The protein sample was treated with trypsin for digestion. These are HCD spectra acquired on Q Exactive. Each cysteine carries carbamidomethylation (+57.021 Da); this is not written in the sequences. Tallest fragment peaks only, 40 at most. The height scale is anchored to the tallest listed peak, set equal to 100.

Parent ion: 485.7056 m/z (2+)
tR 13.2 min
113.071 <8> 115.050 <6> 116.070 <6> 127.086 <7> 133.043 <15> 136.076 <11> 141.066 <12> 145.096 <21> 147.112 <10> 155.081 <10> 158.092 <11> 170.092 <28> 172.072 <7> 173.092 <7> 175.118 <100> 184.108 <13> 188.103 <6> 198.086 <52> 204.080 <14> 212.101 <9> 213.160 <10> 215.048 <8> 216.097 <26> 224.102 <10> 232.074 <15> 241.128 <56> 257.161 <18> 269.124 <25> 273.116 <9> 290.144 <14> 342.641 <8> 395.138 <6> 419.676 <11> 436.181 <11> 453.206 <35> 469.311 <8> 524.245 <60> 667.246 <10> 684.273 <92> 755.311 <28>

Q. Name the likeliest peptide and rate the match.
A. GGTACAYDR
Chance of being right: 99%
Also possible: -

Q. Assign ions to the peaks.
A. y(1) = 175.118, y(2) = 290.144, y(3) = 453.206, y(4) = 524.245, y(5) = 684.273, y(5)^2+ = 342.641, y(6) = 755.311, b(2) = 115.050, b(3) = 216.097, y(1)-17 = 158.092, y(2)-17 = 273.116, y(3)-17 = 436.181, y(5)-17 = 667.246, y(7)-18^2+ = 419.676, b(3)-18 = 198.086, b(4)-18 = 269.124, a(3) = 188.103, internal-TA-28 = 145.096, internal-TA-18 = 155.081, internal-TA = 173.092, internal-AC-28 = 204.080, internal-AC = 232.074, internal-CAY = 395.138, imm(C(cam)) = 133.043, imm(Y) = 136.076

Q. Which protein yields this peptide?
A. ATP-dependent 6-phosphofructokinase (DASC09_060710, A0AAV5QVX4, Saccharomycopsis crataegensis), residues 481 to 489.